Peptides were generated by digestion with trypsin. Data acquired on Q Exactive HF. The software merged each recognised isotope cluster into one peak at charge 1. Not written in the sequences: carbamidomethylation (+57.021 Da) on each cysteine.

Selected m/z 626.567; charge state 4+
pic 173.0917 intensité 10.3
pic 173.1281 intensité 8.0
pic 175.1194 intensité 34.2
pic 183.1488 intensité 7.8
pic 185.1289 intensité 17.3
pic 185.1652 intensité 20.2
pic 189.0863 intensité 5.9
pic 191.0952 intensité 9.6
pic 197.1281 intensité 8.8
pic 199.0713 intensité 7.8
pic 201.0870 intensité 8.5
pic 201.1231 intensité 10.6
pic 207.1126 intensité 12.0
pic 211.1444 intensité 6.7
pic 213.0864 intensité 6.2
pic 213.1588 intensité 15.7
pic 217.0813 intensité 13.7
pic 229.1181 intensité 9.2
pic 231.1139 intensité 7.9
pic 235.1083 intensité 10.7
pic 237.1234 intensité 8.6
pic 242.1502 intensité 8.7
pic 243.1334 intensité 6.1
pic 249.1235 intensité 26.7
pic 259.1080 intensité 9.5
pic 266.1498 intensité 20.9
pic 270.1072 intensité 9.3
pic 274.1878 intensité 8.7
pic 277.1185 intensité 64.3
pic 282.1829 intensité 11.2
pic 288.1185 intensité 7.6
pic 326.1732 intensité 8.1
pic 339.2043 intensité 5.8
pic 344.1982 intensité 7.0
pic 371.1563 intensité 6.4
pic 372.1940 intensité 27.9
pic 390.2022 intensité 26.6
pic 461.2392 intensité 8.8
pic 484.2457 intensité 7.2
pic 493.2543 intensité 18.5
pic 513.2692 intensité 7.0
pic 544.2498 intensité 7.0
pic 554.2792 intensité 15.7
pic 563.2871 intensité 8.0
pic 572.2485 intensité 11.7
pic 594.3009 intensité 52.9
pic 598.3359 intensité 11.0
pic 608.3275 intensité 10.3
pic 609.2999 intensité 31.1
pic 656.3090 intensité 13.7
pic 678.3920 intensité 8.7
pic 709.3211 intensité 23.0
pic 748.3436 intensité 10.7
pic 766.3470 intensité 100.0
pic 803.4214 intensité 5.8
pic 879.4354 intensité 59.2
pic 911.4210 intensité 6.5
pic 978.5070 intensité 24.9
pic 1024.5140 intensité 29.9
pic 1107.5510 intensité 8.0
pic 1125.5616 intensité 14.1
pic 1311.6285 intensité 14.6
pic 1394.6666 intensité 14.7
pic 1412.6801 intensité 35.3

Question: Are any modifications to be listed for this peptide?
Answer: None to report.

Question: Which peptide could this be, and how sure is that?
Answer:
- YAEAHPELLTADTIVIGDTGNFR, probability 0.99

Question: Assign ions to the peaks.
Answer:
internal TA: 173.0917
y1: 175.1194
internal IV-CO: 185.1652
internal DT-CO: 189.0863
internal DT-H2O: 199.0713
internal AE: 201.0870
a2: 207.1126
internal IV: 213.1588
internal DT: 217.0813
b2: 235.1083
internal EL: 243.1334
internal TAD-H2O: 270.1072
internal TAD: 288.1185
y4: 493.2543
a5: 544.2498
b10-H2O 2+: 554.2792
b10 2+: 563.2871
b5: 572.2485
y5: 594.3009
y7-H2O: 748.3436
y7: 766.3470
y8: 879.4354
b8: 911.4210
y9: 978.5070
b9: 1024.5140
b10-H2O: 1107.5510
b10: 1125.5616
b12: 1311.6285
b13-H2O: 1394.6666
b13: 1412.6801

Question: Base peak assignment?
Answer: Identity of m/z 766.3470: y7 - the last 7 residues (GDTGNFR), charge 1+.

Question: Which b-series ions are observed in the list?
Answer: b2, b5, b8, b9, b10, b12 and b13.

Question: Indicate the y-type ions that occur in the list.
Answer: y1, y4, y5, y7, y8 and y9.